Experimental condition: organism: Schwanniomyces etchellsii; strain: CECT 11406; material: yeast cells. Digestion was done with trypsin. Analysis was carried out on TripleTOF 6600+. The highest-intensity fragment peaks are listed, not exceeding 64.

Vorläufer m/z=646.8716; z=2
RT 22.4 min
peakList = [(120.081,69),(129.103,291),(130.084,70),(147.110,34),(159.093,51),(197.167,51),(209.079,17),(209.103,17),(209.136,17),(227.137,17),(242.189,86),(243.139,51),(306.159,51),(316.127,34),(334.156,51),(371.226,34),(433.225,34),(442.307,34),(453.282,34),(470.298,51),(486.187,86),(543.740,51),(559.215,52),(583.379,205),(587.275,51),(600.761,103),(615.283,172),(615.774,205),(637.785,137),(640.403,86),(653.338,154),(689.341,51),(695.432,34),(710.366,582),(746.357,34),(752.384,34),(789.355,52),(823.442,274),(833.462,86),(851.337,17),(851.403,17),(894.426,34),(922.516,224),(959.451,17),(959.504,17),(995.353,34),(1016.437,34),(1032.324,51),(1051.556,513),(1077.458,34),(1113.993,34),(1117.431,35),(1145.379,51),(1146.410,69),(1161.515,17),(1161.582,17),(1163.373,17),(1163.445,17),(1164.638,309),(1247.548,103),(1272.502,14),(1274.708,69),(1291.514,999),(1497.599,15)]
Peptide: KIEVLGPYAFR
Confidence: firm
Lower-ranked matches: -
Modifications: none
Chemical formula: C62H97N15O15
Calculated mass: 1291.7289 Da
Mass error: -0.2 ppm
Measured neutral mass: 1291.729 Da
Fragment annotation:
* 653.338 = y5
* 710.366 = y6
* 823.442 = y7
* 922.516 = y8
* 1051.556 = y9
* 1164.638 = y10
* 242.189 = b2
* 371.226 = b3
* 470.298 = b4
* 583.379 = b5
* 640.403 = b6
* 120.081 = F immonium